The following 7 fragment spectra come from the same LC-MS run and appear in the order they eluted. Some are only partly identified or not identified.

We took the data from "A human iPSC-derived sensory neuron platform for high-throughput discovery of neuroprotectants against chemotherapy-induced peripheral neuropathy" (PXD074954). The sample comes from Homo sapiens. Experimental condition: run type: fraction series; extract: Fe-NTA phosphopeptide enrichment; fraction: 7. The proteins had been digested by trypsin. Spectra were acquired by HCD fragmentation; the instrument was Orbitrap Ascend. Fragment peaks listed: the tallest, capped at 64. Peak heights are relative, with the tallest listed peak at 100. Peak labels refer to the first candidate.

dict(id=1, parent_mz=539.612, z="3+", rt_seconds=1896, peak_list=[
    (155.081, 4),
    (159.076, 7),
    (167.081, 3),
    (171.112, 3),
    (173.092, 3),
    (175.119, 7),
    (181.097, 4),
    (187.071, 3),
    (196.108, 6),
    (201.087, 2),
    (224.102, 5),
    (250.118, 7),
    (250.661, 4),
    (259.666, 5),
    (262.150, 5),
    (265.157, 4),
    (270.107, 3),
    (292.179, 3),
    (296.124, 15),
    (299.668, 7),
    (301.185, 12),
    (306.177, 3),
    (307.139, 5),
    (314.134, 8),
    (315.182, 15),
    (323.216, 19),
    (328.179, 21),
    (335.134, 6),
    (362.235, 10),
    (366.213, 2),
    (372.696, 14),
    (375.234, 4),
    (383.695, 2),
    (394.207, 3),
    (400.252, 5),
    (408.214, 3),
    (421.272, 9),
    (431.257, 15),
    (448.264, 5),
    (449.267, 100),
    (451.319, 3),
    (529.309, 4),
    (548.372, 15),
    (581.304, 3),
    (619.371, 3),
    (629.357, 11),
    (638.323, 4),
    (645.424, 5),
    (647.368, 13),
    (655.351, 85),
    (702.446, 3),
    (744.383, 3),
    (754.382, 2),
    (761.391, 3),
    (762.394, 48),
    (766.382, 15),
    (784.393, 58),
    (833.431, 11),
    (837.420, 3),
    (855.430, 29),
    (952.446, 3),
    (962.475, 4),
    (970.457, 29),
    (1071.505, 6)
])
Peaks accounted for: {"y1": 175.119, "y2": 262.150, "y3": 375.234, "y5": 529.309, "y5(2+)": 265.157, "y6(2+)": 299.668, "y7": 655.351, "y7(2+)": 328.179, "y8": 784.393, "y9": 855.430, "y10": 970.457, "y11": 1071.505, "b1": 362.235, "b2": 449.267, "b4": 647.368, "b5": 762.394, "b6": 833.431, "b7": 962.475, "y6-NH3": 581.304, "y7-NH3": 638.323, "y8-H2O": 766.382, "y8-H2O(2+)": 383.695, "y9-H2O": 837.420, "y10-H2O": 952.446, "b2-H2O": 431.257, "b4-H2O": 629.357, "b5-H2O": 744.383, "a2": 421.272, "a4": 619.371, "internal-PG": 155.081, "internal-DA-CO": 159.076, "internal-S(-18.01)P": 167.081, "internal-GL": 171.112, "internal-AE-CO": 173.092, "internal-DA": 187.071, "internal-AE": 201.087, "internal-GS(-18.01)P": 224.102, "internal-PTD-H2O": 296.124, "internal-PTD": 314.134}
Best hit: (+304.21)-GSPTDAEGS(-18.01)PGLSR
Est. probability: 0.90
Modifications: a TMTpro tag on the N-terminus and dehydration on S9; Observed mass: 1615.814 Da

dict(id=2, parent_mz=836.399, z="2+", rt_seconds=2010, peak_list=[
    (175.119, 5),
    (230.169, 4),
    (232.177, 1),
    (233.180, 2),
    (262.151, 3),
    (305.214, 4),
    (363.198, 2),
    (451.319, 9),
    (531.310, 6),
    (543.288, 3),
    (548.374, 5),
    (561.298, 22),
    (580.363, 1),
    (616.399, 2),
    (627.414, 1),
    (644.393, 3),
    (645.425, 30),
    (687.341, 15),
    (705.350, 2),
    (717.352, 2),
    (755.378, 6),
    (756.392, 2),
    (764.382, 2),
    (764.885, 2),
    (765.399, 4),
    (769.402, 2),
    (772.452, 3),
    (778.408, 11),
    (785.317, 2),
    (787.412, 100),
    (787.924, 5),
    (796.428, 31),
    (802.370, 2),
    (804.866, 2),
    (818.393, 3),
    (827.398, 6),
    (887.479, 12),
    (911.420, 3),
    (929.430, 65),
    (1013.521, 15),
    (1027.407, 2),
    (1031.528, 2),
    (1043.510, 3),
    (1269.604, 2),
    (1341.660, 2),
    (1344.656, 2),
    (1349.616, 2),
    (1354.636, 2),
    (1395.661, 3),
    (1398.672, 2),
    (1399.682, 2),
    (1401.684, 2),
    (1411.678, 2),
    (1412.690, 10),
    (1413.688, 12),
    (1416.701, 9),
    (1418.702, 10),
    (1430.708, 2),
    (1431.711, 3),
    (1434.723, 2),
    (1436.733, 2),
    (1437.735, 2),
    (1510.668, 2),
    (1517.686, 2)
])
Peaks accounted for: {"y1": 175.119, "y2": 262.151, "y3": 363.198, "y5": 561.298, "y7": 785.317, "b2": 531.310, "b3": 644.393, "b4": 772.452, "b5": 887.479, "y5-H2O": 543.288, "y7-H3PO4": 687.341, "y8-H3PO4": 802.370, "y10-H3PO4": 1043.510, "b7-H3PO4": 1013.521, "a3": 616.399, "prec-H3PO4(2+)": 787.412, "prec-H2O(2+)": 827.398, "cleaved tag": 305.214}
Best hit: (+304.21)-PEIQDGS(+79.97)PTTSR
Est. probability: 0.98
Modifications: a TMTpro tag on the N-terminus and phosphorylation on S7; Observed mass: 1670.783 Da; Cleavage: one end was not made by the enzyme

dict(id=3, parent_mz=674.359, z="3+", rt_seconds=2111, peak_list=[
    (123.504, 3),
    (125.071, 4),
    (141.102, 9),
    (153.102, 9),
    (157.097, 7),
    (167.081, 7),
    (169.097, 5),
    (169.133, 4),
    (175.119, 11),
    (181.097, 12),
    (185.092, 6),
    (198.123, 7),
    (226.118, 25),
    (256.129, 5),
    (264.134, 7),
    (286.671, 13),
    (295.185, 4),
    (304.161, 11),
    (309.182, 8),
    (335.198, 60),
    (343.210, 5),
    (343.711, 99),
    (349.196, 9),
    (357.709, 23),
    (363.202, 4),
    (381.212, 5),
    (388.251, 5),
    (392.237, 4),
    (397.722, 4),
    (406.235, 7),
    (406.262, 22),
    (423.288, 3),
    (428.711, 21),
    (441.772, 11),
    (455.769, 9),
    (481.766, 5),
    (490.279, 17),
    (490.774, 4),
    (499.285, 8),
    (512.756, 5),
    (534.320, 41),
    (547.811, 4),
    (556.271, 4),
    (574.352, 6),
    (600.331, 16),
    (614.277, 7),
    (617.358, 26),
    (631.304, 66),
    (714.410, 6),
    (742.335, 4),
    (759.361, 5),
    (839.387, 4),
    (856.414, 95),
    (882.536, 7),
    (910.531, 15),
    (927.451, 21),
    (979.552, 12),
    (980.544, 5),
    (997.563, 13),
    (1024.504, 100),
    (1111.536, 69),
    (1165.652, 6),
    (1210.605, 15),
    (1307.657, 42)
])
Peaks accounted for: {"y1": 175.119, "y2": 304.161, "y5": 631.304, "y6": 759.361, "y7": 856.414, "y7(2+)": 428.711, "y8": 927.451, "y9": 1024.504, "y9(2+)": 512.756, "y10": 1111.536, "y10(2+)": 556.271, "y11": 1210.605, "y12": 1307.657, "b1": 406.262, "b2": 534.320, "b3": 617.358, "b4": 714.410, "b6": 910.531, "b7": 997.563, "b9": 1165.652, "y5-NH3": 614.277, "y6-NH3": 742.335, "y7-NH3": 839.387, "b3-NH3": 600.331, "b7-H2O": 979.552, "b7-NH3": 980.544, "a6": 882.536, "internal-PA-CO": 141.102, "internal-T(-18.01)P-CO": 153.102, "internal-SP-CO": 157.097, "internal-SP-H2O": 167.081, "internal-PA": 169.097, "internal-T(-18.01)P": 181.097, "internal-SP": 185.092, "internal-PQ-CO": 198.123, "internal-PQ": 226.118, "internal-SPA": 256.129, "internal-PPVS": 381.212}
Best hit: (+304.21)-TQT(-18.01)PPVSPAPQPTEER
Est. probability: 0.90
Modifications: a TMTpro tag on the N-terminus and dehydration on T3; Observed mass: 2020.055 Da

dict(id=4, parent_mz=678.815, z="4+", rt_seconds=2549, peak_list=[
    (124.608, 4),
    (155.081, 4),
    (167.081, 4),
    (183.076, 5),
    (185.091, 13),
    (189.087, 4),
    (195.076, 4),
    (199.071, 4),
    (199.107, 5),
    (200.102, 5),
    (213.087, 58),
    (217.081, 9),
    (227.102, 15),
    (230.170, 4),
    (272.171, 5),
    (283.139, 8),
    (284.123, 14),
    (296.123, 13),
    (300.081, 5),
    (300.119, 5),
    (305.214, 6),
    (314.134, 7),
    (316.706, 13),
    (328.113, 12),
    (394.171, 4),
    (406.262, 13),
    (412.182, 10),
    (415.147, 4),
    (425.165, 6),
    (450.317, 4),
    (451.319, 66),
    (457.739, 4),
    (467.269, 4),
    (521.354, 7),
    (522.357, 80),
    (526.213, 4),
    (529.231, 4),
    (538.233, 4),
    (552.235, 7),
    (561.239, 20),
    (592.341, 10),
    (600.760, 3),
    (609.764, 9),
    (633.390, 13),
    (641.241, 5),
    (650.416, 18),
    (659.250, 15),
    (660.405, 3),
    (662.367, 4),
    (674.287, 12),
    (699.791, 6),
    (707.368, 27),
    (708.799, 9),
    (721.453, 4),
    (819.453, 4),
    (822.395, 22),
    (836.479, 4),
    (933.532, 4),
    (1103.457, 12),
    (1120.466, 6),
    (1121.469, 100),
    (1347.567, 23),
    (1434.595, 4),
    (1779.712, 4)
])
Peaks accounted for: {"y1": 451.319, "y2": 522.357, "y3": 650.416, "y4": 721.453, "y5": 836.479, "y6": 933.532, "y6(2+)": 467.269, "b1": 406.262, "b2": 592.341, "b3": 707.368, "b4": 822.395, "b7": 1121.469, "b9": 1347.567, "b10": 1434.595, "b13": 1779.712, "y3-NH3": 633.390, "y5-NH3": 819.453, "b7-H2O": 1103.457, "internal-DP-CO": 185.091, "internal-ES-CO": 189.087, "internal-ES-H2O": 199.071, "internal-PE-CO": 199.107, "internal-AQ": 200.102, "internal-DP": 213.087, "internal-ES": 217.081, "internal-PE": 227.102, "internal-PDA": 284.123, "internal-PES-H2O": 296.123, "internal-DDS(-18.01)": 300.081, "internal-PES": 314.134, "internal-DPD": 328.113, "internal-PDAQ": 412.182, "internal-PESETD": 659.250, "cleaved tag": 305.214}
Best hit: (+304.21)-TWDDDS(-18.01)DPESETDPDAQAK(+304.21)
Est. probability: 0.80
Next best: something else (0.20)
Observed mass: 2711.231 Da

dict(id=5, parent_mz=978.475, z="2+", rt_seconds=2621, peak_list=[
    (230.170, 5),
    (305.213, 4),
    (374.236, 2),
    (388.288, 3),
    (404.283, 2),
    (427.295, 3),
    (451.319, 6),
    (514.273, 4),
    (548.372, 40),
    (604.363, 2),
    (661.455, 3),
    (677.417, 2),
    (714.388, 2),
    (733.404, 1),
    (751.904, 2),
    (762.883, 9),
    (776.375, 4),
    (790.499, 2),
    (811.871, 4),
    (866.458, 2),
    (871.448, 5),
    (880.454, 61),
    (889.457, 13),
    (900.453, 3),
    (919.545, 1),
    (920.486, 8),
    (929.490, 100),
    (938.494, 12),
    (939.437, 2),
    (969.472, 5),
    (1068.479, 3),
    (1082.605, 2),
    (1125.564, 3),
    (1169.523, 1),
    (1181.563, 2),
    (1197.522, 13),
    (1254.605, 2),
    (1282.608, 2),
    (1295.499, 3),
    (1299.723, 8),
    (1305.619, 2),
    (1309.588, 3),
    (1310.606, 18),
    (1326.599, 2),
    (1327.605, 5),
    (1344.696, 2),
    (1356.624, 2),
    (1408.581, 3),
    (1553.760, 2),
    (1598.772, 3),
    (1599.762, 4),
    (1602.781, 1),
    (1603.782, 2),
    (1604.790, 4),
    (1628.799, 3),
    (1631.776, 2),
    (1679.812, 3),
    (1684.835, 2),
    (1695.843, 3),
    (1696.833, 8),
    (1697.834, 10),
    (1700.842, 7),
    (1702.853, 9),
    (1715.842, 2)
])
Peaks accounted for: {"y1": 451.319, "y2": 548.372, "y3": 661.455, "y4": 790.499, "y5": 919.545, "y6": 1082.605, "b8": 1295.499, "b9": 1408.581, "b5-H3PO4": 776.375, "b6-H3PO4": 939.437, "b7-H3PO4": 1068.479, "b8-H3PO4": 1197.522, "b9-H3PO4": 1310.606, "prec-H3PO4(2+)": 929.490, "prec-H2O(2+)": 969.472, "cleaved tag": 305.213}
Best hit: (+304.21)-S(+79.97)EGSEYEELPK(+304.21)
Est. probability: 0.70
Next best: (+304.21)-SEGS(+79.97)EYEELPK(+304.21) (0.30)
The fragments leave the site open.
Observed mass: 1954.935 Da

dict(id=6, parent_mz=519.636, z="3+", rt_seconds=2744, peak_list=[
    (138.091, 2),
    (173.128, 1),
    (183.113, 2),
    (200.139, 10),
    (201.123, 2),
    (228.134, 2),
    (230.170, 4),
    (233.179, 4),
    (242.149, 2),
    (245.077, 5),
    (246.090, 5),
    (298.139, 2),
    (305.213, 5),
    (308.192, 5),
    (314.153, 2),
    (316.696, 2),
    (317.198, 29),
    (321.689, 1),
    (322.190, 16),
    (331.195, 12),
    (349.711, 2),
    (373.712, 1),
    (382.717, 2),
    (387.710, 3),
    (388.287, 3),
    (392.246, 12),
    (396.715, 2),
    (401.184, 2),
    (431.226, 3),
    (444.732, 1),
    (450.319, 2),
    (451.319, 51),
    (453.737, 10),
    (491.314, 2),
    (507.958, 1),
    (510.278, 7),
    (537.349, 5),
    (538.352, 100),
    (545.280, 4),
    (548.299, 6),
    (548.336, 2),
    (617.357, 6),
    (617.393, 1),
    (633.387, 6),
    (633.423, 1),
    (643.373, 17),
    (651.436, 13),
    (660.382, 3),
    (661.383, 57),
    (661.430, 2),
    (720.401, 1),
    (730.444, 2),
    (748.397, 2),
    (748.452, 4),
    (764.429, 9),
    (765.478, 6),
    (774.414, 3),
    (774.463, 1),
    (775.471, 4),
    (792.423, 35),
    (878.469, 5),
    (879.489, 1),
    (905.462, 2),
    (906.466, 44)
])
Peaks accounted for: {"y1": 451.319, "y2": 538.352, "y3": 651.436, "y4": 765.478, "b1": 392.246, "b2": 491.314, "b4": 661.383, "b5": 792.423, "b6": 906.466, "y3-H2O": 633.423, "y4-NH3": 748.452, "y5-NH3": 879.489, "b4-H2O": 643.373, "b5-H2O": 774.414, "a4": 633.387, "a5": 764.429, "a6": 878.469, "internal-LS-CO": 173.128, "internal-LS-H2O": 183.113, "internal-NL-CO": 200.139, "internal-LS": 201.123, "internal-NL": 228.134, "internal-MN": 246.090, "internal-VS(-18.01)TM": 401.184, "cleaved tag": 305.213}
Best hit: (+304.21)-SVS(-18.01)TMNLSK(+304.21)
Est. probability: 0.60
Next best: (+304.21)-SVST(-18.01)MNLSK(+304.21) (0.30)
The fragments leave the site open.
Observed mass: 1555.886 Da

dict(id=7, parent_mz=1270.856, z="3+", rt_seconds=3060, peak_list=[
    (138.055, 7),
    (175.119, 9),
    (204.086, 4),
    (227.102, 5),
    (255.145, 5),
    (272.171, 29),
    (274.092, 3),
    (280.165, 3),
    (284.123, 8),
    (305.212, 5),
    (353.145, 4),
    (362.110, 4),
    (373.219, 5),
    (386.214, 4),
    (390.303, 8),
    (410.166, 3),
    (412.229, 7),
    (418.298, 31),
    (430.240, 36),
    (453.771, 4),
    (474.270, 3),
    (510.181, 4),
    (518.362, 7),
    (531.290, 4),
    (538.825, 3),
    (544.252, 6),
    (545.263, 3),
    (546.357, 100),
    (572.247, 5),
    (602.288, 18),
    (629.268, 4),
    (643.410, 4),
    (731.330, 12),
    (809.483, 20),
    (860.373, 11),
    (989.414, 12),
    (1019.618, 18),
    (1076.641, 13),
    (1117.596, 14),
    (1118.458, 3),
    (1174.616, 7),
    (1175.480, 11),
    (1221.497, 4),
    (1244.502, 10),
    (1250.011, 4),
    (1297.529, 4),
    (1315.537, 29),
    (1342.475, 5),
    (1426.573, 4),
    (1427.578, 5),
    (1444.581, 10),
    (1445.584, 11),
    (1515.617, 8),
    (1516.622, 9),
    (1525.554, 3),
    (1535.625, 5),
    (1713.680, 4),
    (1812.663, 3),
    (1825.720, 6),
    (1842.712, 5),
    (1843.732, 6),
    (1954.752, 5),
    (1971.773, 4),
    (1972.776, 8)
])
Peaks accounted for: {"y1": 175.119, "y2": 272.171, "y3": 373.219, "y4": 430.240, "y5": 545.263, "y6": 602.288, "y7": 731.330, "y8": 860.373, "y9": 989.414, "y10": 1118.458, "y11": 1175.480, "y12": 1342.475, "b1": 418.298, "b2": 546.357, "b3": 643.410, "b7": 1117.596, "b8": 1174.616, "y2-NH3": 255.145, "y4-H2O": 412.229, "y12-H3PO4": 1244.502, "y13-H3PO4": 1315.537, "y14-H3PO4": 1444.581, "y15-H3PO4": 1515.617, "b5-H3PO4": 809.483, "b7-H3PO4": 1019.618, "b8-H3PO4": 1076.641, "a1": 390.303, "a2": 518.362, "internal-PE": 227.102, "internal-GPE": 284.123, "internal-PPS(+79.97)": 362.110, "internal-PPS(+79.97)PL": 572.247, "internal-PPS(+79.97)PLG": 629.268, "cleaved tag": 305.212, "y14-H3PO4 isotope": 1445.584, "y15-H3PO4 isotope": 1516.622}
Best hit: (+304.21)-LQPPS(+79.97)PLGPEGS(+79.97)VEESEAEAS(+79.97)GEEEEGDGTPR
Est. probability: 0.50
Next best: (+304.21)-LQPPS(+79.97)PLGPEGSVEES(+79.97)EAEAS(+79.97)GEEEEGDGTPR (0.45)
The fragments leave the site open.
Observed mass: 3809.546 Da